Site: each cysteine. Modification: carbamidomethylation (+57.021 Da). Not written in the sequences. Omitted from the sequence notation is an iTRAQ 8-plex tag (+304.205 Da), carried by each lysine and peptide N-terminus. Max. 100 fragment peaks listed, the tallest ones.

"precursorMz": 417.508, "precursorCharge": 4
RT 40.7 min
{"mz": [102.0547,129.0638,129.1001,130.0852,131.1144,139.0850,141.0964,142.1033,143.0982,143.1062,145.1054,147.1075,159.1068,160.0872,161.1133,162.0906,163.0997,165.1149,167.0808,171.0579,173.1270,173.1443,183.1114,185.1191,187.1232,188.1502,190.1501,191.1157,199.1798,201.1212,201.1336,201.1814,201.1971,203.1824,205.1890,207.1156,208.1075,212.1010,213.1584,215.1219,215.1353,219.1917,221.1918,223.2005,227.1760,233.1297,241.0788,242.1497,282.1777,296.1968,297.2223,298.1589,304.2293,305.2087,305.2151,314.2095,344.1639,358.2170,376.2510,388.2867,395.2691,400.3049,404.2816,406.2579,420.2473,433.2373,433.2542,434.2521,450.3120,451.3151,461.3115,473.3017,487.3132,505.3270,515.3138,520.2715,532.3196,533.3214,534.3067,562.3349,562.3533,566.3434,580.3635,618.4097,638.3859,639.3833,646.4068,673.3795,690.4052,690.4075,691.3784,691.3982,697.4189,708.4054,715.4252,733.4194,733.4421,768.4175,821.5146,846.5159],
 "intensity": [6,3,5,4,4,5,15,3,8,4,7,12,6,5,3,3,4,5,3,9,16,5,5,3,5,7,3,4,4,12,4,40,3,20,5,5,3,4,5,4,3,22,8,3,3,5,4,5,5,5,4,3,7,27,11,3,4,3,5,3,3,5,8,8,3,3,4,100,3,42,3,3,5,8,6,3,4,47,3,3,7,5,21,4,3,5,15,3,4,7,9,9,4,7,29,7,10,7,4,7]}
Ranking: {"EVLSLLQEK": "almost certain"}
PTMs: only the fixed ones | Monoisotopic mass: 1666.0126 Da | Share of listed intensity explained: 44% | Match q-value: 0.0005 | Taxon: Mus musculus
Peak identities:
451.3151	y1
580.3635	y2
708.4054	y3
821.5146	y4
434.2521	b1
533.3214	b2
646.4068	b3
733.4421	b4
846.5159	b5
562.3533	y2-H2O
690.4075	y3-H2O
691.3982	y3-NH3
515.3138	b2-H2O
715.4252	b4-H2O
406.2579	a1
505.3270	a2
618.4097	a3
102.0547	immonium E
305.2087	tag ion

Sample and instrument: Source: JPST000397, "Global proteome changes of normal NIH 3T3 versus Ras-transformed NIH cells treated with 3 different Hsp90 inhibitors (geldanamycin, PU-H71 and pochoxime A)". The sample was obtained from Mus musculus. An isogenic pair of normal and Ras-transformed NIH-3T3 mouse fibroblasts was used to test how three chemically different Hsp90 inhibitors (geldanamycin, PU-H71, pochoxime A) change the proteome, and whether transformed cells are more sensitive. Cells were treated at IC25 doses or with DMSO for 24 h, and the eight conditions were multiplexed with iTRAQ 8-plex in three biological experiments, each fractionated before LC-MS/MS. Sample conditions: material: cultured fibroblast cells; time: 24 h treatment; medium: DMEM with 10% fetal bovine serum; mixed in run: normal NIH-3T3 and Ras-transformed NIH-3T3 cells treated with vehicle (DMSO), geldanamycin, PU-H71 or pochoxime A. The protein sample was treated with trypsin for digestion. MS instrument: TripleTOF 5600.